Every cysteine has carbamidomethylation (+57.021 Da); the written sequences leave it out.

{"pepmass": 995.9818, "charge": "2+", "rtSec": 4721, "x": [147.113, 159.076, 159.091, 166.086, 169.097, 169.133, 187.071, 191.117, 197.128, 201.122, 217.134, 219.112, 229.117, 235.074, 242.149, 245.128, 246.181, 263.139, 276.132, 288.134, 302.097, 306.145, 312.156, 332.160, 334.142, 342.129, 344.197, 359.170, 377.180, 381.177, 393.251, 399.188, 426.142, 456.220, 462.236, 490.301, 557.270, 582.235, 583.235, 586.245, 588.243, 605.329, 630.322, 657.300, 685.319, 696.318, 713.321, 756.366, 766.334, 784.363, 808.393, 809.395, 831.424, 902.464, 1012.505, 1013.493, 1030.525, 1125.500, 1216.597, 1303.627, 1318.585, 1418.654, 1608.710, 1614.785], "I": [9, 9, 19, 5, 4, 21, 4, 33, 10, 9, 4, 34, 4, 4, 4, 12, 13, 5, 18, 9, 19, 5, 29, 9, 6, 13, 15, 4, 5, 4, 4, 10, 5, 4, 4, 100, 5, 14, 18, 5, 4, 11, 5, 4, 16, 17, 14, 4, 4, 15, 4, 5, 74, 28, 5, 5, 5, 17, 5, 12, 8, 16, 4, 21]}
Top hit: AFGTPVDSWQAPEDPFVK, probability 99%
Modifications: none; Molecular formula: C93H131N21O28; Intensity explained: 74%; From protein: Thromboxane-A synthase (TBXAS1, P24557); Protein positions: 194-211; Organism: Homo sapiens
Annotation: 147.113 y1+, 159.076 int GT, 159.091 imm W, 169.097 int AP, 169.133 int PV-CO, 191.117 a2+, 197.128 int PV, 217.134 int PF-CO, 219.112 b2+, 245.128 int PF, 246.181 y2+, 276.132 b3+, 288.134 int FGT-H2O, 306.145 int FGT, 312.156 int PVD, 342.129 int PED, 344.197 int PFV, 359.170 b4-H2O+, 377.180 b4+, 393.251 y3+, 399.188 int PVDS, 456.220 b5-H2O+, 490.301 y4+, 586.245 int PEDPF, 605.329 y5+, 685.319 int PEDPFV, 713.321 int PVDSWQ, 831.424 y7+, 902.464 y8+, 1012.505 y9-H2O+, 1013.493 y9-NH3+, 1030.525 y9+, 1216.597 y10+, 1303.627 y11+, 1418.654 y12+, 1614.785 y14+

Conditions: The specimen is from Homo sapiens. The data were collected using HCD fragmentation.